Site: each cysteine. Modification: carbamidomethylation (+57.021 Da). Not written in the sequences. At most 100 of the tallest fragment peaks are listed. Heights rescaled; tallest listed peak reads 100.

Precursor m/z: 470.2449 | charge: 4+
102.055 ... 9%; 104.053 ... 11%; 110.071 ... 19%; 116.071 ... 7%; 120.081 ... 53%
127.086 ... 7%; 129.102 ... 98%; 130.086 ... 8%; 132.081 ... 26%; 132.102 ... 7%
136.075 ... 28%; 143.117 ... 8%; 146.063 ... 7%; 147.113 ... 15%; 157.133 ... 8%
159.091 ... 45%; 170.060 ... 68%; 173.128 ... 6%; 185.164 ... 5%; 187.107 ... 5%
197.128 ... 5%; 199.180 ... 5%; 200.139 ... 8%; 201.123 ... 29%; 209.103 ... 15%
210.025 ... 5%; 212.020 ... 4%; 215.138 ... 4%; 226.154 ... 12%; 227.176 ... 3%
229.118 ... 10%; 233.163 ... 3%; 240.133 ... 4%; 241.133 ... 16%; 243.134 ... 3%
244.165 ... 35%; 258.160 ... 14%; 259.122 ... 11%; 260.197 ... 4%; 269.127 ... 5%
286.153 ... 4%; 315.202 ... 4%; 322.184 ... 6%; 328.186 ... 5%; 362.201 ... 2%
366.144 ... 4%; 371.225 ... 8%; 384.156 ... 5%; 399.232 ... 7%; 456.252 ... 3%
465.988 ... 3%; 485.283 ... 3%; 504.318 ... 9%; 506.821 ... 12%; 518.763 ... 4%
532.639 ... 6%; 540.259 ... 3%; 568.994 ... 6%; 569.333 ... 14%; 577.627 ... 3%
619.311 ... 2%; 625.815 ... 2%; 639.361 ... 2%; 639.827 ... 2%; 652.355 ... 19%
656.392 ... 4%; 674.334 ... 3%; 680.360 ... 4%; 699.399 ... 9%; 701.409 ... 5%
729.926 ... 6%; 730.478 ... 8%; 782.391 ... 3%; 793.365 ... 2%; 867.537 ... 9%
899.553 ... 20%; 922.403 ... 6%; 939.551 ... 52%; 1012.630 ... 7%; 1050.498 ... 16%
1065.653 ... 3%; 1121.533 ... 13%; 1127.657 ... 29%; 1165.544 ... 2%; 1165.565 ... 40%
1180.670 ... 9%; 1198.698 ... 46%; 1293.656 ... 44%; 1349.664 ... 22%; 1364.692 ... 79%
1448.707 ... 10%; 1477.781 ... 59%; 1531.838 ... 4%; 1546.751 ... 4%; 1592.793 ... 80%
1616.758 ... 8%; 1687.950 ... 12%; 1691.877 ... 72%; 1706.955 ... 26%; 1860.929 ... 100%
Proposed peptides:
#1 WVDIAKECERYLAPK [99%]
Modified residues: only the fixed ones | Elemental formula: C85H132N22O24S | Precursor mass error: -0.0 ppm | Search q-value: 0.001
Interpreted peaks: immonium E at 102.055, y_1-18 at 129.102, y_1-17 at 130.086, immonium Y at 136.075, y_1 at 147.113, immonium W at 159.091, y_2-18 at 226.154, y_2 at 244.165, a_2 at 258.160, b_2 at 286.153, y_3 at 315.202, VDI internal at 328.186, p-17^4 at 465.988, y_8^2 at 518.763, y_11-17^2 at 674.334, b_12^2 at 782.391, y_9 at 1165.565, y_10 at 1293.656, y_11 at 1364.692, y_12 at 1477.781, y_13 at 1592.793, y_14 at 1691.877

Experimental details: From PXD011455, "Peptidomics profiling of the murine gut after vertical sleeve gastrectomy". The sample was taken from Mus musculus. The samples were not digested with a protease. The measurements were made on Q Exactive.